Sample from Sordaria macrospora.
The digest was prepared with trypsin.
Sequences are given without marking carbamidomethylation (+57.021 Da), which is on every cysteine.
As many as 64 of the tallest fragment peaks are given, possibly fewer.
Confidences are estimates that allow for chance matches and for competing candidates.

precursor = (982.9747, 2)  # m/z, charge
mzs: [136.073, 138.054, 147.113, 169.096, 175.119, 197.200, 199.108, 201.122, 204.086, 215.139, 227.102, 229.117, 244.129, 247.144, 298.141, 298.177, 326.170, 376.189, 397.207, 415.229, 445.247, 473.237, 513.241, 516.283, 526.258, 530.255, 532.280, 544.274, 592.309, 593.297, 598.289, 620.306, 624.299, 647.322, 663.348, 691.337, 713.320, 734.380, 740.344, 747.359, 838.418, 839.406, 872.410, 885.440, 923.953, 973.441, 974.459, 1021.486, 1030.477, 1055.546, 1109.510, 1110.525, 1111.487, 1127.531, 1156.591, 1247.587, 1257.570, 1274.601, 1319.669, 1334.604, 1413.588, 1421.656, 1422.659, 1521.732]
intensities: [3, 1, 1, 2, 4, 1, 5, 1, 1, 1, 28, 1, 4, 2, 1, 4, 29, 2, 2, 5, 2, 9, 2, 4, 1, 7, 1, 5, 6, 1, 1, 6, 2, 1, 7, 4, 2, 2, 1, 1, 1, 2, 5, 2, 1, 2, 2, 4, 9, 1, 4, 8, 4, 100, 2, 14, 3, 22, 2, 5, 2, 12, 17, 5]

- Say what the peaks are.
  147.113 -> y1; 415.229 -> y4; 530.255 -> y5; 872.410 -> y9; 1030.477 -> y11; 1127.531 -> y12; 1274.601 -> y13; 1421.656 -> y14; 544.274 -> b5; 691.337 -> b6; 838.418 -> b7; 1109.510 -> y12-H2O; 1257.570 -> y13-NH3; 526.258 -> b5-H2O; 516.283 -> a5; 974.459 -> parent-NH3 2+; 169.096 -> AP internal; 199.108 -> PE-CO internal; 201.122 -> EV-CO internal; 227.102 -> PE internal; 229.117 -> EV internal; 247.144 -> VF internal; 298.141 -> APE internal; 326.170 -> PEV internal; 376.189 -> EVF internal; 397.207 -> APEV internal; 620.306 -> PEVFF internal; 1422.659 -> y14 M+1

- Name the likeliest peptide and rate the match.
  {"FAPEVFFPGTGGLDDNGPK": "99%"}
Probably mixed in: NASISGGAASGPLSPSFLSPEGETAPDIYR, charge 3, m/z 983.48; its peaks: 175.119 -> y1; 473.237 -> b5; 663.348 -> y5; 734.380 -> y6; 1021.486 -> y9; 1247.587 -> y11